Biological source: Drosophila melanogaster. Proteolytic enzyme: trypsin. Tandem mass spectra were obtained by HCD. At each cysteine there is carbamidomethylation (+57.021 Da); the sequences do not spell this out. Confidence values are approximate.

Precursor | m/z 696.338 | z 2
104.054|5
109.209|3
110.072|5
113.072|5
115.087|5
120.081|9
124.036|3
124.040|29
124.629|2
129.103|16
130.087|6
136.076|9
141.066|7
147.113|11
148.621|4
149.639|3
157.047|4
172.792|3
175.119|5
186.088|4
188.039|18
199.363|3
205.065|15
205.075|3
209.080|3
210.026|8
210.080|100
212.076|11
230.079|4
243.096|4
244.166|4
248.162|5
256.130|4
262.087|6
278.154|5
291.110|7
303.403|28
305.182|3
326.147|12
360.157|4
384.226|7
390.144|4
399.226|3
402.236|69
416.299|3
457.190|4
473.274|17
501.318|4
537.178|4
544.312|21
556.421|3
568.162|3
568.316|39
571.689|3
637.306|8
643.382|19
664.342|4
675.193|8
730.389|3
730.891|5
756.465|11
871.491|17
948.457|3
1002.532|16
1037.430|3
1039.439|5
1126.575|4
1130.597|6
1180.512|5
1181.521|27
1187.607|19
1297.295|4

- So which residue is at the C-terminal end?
  K, lysine.

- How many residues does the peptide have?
  It contains 15 residues.

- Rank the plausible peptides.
  GM(ox)GGAMDLVAAPGTK (confidence 99%)

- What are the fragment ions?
  y1	147.113
y2	248.162
y3	305.182
y4	402.236
y5	473.274
y6	544.312
y7	643.382
y8	756.465
y9	871.491
y10	1002.532
y12	1130.597
y13	1187.607
b2	205.065
b3	262.087
b5	390.144
y1-H2O	129.103
y1-NH3	130.087
y4-H2O	384.226
b2-CH4SO	141.066
b5-CH4SO	326.147
b6-CH4SO	457.190
p-CH4SO^2	664.342
internal GGA	186.088
internal PGT	256.130
internal MDL	360.157
internal DLVA	399.226
immonium M	104.054

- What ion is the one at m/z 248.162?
  The identity of the m/z 248.162 peak is y2: the last 2 residues (TK), charge 1+.

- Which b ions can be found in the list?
  b2, b3 and b5.

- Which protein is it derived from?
  Succinyl-CoA:3-ketoacid-coenzyme A transferase, mitochondrial (Scot, Q9W058), residues 418 to 432 (not unique: other genes encoding it, 1).